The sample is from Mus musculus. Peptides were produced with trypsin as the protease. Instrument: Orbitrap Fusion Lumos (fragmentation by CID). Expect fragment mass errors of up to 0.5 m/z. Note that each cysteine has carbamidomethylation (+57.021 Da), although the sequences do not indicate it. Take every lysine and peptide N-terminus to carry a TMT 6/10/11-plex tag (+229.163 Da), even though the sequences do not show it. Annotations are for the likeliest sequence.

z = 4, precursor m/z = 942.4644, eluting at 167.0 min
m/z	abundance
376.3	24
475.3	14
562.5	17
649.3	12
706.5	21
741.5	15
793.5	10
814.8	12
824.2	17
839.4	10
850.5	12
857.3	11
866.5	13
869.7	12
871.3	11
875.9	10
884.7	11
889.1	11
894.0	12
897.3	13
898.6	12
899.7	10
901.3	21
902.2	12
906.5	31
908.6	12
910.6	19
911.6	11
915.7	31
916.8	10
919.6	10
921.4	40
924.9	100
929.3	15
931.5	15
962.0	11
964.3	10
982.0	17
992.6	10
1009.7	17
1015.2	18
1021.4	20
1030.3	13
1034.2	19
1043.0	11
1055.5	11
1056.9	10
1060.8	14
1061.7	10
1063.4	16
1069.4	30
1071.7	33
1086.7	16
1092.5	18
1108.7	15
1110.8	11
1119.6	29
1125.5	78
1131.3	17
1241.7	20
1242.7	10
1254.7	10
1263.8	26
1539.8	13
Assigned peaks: 376.3 y1 +K, 475.3 y2 +V, 562.5 y3 +S, 649.3 y4 +S, 706.5 y5 +G, 793.5 y6 +S, 850.5 y7 +G, 1108.7 y11, 866.5 y17(2+), 982.0 y20(2+) +GSS, 1263.8 y27(2+), 741.5 b7, 1055.5 b11, 1241.7 b13 +SV, 931.5 b21(2+), 1125.5 y23-18(2+), 894.0 b20-18(2+), 1242.7 b13 isotope
Proposed peptides: {"GGGGLGLGSGLSVGGSGFSAGSSQGGM[Oxidation]SFGSGGGSGSSVK": "good, 90%"}
Modifications: oxidation on M27
Molecular formula: C150[13C]8H254N44[15N]2O58S
Error: +0.4 ppm
Explained intensity: 30%
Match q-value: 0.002
Source protein: Keratin, type II cytoskeletal 5 (Krt5, Q922U2)
Protein positions: 527-566
Taxon: Mus musculus
Order taken from the database: G1-L7, G8-L11, S12-V13, G14-A20, Q24-F29, G30-G33